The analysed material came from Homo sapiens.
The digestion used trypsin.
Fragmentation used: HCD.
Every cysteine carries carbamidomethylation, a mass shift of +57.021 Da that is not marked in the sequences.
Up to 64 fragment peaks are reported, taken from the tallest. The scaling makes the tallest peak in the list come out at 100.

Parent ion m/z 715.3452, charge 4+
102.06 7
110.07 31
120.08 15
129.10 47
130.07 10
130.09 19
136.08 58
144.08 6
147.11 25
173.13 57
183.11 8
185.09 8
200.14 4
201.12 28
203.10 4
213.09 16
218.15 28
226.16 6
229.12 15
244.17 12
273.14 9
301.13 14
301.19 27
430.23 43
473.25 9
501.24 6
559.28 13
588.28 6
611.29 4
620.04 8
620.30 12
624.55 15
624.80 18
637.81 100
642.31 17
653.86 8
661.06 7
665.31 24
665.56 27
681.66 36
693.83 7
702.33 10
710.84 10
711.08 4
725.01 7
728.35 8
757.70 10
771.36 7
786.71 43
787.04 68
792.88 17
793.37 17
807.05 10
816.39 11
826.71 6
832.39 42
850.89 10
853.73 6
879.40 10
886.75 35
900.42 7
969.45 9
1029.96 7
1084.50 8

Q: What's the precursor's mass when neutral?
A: Neutral mass = 4 × (m/z − 1.00728) = 2857.352 Da.

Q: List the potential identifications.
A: SLYHSVEWRPAEEPRSYPDEEGPK (99%)

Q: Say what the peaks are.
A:
102.06,imm E
110.07,imm H
129.10,y1-H2O
130.09,y1-NH3
136.08,imm Y
147.11,y1
173.13,a2
183.11,b2-H2O
185.09,PD-CO internal
201.12,b2
213.09,PD internal
226.16,y2-H2O
229.12,VE internal
244.17,y2
273.14,YH-CO internal
301.13,YH internal
301.19,y3
430.23,y4
473.25,a4
501.24,b4
559.28,y5
588.28,b5
624.55,y21++++
637.81,y11++
642.31,b16+++
665.31,y22++++
665.56,y22++++ isotope
681.66,y17+++
702.33,y12++
710.84,prec-H2O++++
711.08,prec-NH3++++
728.35,b12++
757.70,y19+++
771.36,y7
786.71,y20+++
787.04,y20+++ isotope
792.88,b13++
793.37,y14-H2O++
816.39,b7
832.39,y21+++
850.89,y15++
886.75,y22+++